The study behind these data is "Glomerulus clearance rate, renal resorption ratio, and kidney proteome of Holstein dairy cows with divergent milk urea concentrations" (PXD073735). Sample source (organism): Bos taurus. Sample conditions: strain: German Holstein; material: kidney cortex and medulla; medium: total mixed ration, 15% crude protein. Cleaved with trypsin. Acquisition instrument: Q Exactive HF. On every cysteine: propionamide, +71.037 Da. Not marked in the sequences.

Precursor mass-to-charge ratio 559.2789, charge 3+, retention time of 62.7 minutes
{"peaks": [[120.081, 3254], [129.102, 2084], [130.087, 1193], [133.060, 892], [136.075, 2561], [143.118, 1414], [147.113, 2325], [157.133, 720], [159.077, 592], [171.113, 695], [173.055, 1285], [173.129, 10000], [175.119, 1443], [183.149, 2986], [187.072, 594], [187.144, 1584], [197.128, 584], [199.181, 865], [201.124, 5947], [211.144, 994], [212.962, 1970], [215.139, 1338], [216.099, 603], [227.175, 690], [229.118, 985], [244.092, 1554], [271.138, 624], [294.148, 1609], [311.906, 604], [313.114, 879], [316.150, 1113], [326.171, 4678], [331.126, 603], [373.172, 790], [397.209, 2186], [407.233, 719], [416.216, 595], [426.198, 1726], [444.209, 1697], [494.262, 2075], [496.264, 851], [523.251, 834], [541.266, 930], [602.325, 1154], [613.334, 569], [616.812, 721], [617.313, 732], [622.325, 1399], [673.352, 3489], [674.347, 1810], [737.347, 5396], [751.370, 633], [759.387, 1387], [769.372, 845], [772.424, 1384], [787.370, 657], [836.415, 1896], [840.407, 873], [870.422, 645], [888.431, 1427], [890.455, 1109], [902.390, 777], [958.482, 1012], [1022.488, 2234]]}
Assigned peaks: 129.102 is y_1-H2O; 130.087 is y_1-NH3; 143.118 is int AV-CO; 147.113 is y_1; 159.077 is int DA-CO; 171.113 is int AV; 173.055 is int DG; 173.129 is a_2; 183.149 is int PI-CO; 187.072 is int DA; 201.124 is b_2; 211.144 is int PI; 216.099 is int QS; 229.118 is int LD; 244.092 is int DQ; 294.148 is y_2; 313.114 is int DQS-H2O; 316.150 is b_3; 326.171 is int PID; 331.126 is int DQS; 373.172 is b_4; 397.209 is int APID; 407.233 is y_3; 416.216 is a_5; 426.198 is b_5-H2O; 444.209 is b_5; 494.262 is y_4; 523.251 is b_6-H2O; 541.266 is b_6; 616.812 is y_11++; 617.313 is y_11++ isotope; 622.325 is y_5; 673.352 is y_6-CH4SO; 737.347 is y_6; 751.370 is b_8-H2O; 769.372 is b_8; 772.424 is y_7-CH4SO; 836.415 is y_7; 840.407 is b_9; 958.482 is y_9-CH4SO; 1022.488 is y_9
Sequence: SLDGAPIDAVDQSLM[+15.9949]K
Match probability: 99%
Mods: oxidation on M15
Formula: C70H118N18O27S
Monoisotopic mass: 1674.8135 Da
Share of listed intensity explained: 73%
Bonds covered: 14 of 15
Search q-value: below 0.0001
Source protein: Protein 4.1 (EPB41L2, A0A3Q1LWK1)
Residues: 538-553
Taxon: Bos taurus